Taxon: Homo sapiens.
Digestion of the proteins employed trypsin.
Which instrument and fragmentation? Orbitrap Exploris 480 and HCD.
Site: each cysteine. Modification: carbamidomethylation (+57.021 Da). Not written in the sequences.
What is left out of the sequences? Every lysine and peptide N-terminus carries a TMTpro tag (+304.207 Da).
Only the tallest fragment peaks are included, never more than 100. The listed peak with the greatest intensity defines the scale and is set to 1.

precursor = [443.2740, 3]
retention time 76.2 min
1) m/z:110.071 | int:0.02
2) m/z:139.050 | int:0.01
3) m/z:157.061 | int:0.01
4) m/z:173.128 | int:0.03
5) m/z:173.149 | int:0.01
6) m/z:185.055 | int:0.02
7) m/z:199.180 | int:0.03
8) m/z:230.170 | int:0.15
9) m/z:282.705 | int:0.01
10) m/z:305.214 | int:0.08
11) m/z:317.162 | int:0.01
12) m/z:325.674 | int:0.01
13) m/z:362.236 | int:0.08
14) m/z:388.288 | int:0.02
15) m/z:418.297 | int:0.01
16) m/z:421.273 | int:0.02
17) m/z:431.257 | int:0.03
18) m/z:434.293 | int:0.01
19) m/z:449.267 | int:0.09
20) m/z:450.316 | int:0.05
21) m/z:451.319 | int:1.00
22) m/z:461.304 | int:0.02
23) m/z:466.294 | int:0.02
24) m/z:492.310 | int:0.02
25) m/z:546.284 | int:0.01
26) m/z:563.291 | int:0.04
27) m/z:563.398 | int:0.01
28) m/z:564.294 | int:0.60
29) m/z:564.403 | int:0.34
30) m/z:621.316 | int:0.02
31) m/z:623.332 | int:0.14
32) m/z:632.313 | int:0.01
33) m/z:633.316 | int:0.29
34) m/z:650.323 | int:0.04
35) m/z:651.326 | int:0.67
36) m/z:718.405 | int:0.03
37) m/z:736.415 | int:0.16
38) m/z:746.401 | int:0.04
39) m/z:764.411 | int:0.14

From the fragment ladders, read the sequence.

Since the precursor at m/z 443.2740 has charge 3+, its neutral mass is 1326.800 Da.

Start at 1.007 (a proton) and follow the b series from the N-terminus:
b1 362.236: +361.229 = G with the terminal +304.21
b2 449.267: +87.031 = S
b3 564.294: +115.027 = D
b4 651.326: +87.032 = S
b5 764.411: +113.085 = L/I
Subtracting water and the last b ion from MH+: 545.39 = a gap (could be K(+304.21) + L/I, in either order)

So far the sequence reads GSDSL{545.39}, with masses in place of the unread parts. Leu and Ile weigh the same, so both are written L.

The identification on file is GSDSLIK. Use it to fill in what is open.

545.39: IK[+304.2071], 545.386 by calculation
Peptide mass: 1326.800 Da (calculated).

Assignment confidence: fairly high
Fragment assignments: 282.71 y2^2 | 305.21 whole tag | 362.24 b1 | 421.27 a2 | 431.26 b2-H2O | 434.29 y1-NH3 | 449.27 b2 | 451.32 y1 | 546.28 b3-H2O | 564.29 b3 | 564.40 y2 | 623.33 a4 | 633.32 b4-H2O | 651.33 b4 | 736.42 a5 | 746.40 b5-H2O | 764.41 b5